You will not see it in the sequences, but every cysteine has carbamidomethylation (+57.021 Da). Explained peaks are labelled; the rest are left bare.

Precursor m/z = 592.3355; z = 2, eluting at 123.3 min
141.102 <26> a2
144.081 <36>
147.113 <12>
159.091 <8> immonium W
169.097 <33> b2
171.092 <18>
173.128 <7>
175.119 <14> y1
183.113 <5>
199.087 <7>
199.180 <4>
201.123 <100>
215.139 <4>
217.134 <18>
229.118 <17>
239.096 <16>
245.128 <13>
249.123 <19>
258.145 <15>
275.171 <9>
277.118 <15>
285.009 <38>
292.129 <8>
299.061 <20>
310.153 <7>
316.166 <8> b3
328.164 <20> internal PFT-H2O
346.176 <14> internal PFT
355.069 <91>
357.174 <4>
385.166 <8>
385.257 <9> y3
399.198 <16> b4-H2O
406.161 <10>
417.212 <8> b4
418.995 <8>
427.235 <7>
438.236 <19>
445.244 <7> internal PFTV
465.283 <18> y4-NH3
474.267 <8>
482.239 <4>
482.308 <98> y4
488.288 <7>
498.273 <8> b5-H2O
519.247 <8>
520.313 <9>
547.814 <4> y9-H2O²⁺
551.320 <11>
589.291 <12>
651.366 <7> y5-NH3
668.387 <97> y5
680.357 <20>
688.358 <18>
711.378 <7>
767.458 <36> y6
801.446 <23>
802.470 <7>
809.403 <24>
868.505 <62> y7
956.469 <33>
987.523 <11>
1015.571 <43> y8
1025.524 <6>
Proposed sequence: APFTVWPPLR (high, 99%)
PTMs: none
Chemical formula: C59H86N14O12
Theoretical neutral mass: 1182.6550 Da
Precursor mass error: +1.3 ppm
Cleavages seen: 7 of 9
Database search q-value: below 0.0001
Precursor neutral mass: 1182.656 Da
Apparently also in the isolation window: DIFEEIYQK (2+), giving y1 147.113, b2 229.118, y2 275.171, y3 438.236, y4 551.320, y5 680.357, y6 809.403, y7 956.469

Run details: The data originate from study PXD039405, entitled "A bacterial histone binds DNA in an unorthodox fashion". Sample details: organism: Bdellovibrio bacteriovorus; material: cells; extract: whole cell extract; method: Q Exactive, HCD, 120 min gradient. Proteolysis: trypsin. Dissociation method: HCD.